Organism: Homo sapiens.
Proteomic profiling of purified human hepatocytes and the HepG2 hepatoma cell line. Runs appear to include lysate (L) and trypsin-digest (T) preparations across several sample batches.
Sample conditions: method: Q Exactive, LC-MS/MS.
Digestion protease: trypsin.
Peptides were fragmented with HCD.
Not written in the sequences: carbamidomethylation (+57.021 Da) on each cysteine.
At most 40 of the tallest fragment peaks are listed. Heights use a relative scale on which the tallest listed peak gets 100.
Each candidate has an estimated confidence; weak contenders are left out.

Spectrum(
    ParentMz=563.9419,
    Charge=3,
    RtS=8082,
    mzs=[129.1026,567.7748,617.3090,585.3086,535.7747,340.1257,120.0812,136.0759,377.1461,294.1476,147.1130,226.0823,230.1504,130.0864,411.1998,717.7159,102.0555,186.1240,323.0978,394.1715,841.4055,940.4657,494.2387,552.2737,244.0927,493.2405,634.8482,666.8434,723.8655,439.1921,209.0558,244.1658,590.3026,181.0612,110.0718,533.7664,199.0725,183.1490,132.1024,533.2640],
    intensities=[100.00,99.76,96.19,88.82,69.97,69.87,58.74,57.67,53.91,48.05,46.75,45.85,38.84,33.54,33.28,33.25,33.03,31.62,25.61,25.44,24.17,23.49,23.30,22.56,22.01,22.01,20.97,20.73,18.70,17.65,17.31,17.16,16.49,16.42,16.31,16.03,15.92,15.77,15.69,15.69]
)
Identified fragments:
147.11  y1
294.15  y2
494.24  y7++
567.77  y8++
617.31  y9++
666.84  y10++
723.87  y11++
244.09  b2
129.10  y1-H2O
130.09  y1-NH3
230.15  y2-CH4SO
535.77  y8-CH4SO++
585.31  y9-CH4SO++
634.85  y10-CH4SO++
226.08  b2-H2O
340.13  b3-H2O
439.19  b4-H2O
552.27  b9-NH3++
102.06  a1
120.08  imm(F)
Shortlist:
* ENNVVFNRFFEM[Oxidation]K 0.99
Mods: oxidation on M12 | Molecular formula: C76H112N20O22S | Calculated mass: 1688.7981 Da | Backbone bonds with an ion: 7 of 12 | Protein: Mitochondrial import inner membrane translocase subunit TIM44 (TIMM44, O43615) | Position in protein: 250-262 | Taxon: Homo sapiens | Neutral mass: 1688.804 Da